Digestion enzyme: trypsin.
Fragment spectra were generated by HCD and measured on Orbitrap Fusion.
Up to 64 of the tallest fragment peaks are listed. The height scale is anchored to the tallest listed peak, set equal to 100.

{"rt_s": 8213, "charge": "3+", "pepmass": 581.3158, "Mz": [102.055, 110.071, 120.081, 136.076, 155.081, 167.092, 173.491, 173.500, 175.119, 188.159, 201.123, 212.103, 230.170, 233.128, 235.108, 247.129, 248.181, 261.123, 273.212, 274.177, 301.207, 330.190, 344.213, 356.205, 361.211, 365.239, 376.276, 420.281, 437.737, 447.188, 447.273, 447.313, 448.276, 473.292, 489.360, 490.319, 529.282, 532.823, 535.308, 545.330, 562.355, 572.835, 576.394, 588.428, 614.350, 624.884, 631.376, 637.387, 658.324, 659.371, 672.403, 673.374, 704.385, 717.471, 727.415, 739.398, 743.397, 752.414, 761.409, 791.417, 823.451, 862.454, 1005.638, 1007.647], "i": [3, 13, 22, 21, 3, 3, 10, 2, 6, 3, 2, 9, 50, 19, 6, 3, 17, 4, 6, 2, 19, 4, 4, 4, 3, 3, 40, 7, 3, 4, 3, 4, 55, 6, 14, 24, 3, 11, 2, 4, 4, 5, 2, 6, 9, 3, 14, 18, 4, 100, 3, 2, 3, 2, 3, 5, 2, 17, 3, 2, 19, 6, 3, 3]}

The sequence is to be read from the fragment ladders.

The precursor ion (m/z 581.3158, charge 3+) has a neutral mass of 1740.926 Da.

The y ladder begins at 19.018 (water plus a proton) and is read from the C-terminus:
y1 376.276: +357.258 = K(+229.16)
y2 490.319: +114.043 = N
y3 637.387: +147.068 = F
y4 752.414: +115.027 = D
y5 823.451: +71.037 = A
From the last y ion to the intact peptide (MH+): 918.48 = a gap that this step does not resolve

b series, read from the N-terminus, beginning at a proton (1.007):
b1 301.207: +300.200 = A with the terminal +229.16
b2 448.276: +147.069 = F
b3 545.330: +97.054 = P
b4 659.371: +114.041 = N

From b 659.371, y 823.451 and the neutral mass: 260.12 = a gap (could be L/I + M(+15.99), or P + Y, in either order)

The steps fix (tmt)-AFPN[260.12]ADFNK(tmt), where a mass stands for residues that they leave open.

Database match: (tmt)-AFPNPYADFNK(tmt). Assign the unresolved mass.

- PY: calculated 260.116, observed 260.12
Peptide mass: 1740.924 Da (calculated).

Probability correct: 99%
Labelled peaks: 376.276 y1 | 490.319 y2 | 637.387 y3 | 752.414 y4 | 823.451 y5 | 301.207 b1 | 448.276 b2 | 545.330 b3 | 659.371 b4 | 473.292 y2-NH3 | 739.398 b5-NH3 | 273.212 a1 | 420.281 a2 | 631.376 a4 | 212.103 internal PN | 233.128 internal PY-CO | 235.108 internal YA | 261.123 internal PY | 447.188 internal PYAD | 120.081 immonium F | 136.076 immonium Y | 230.170 whole tag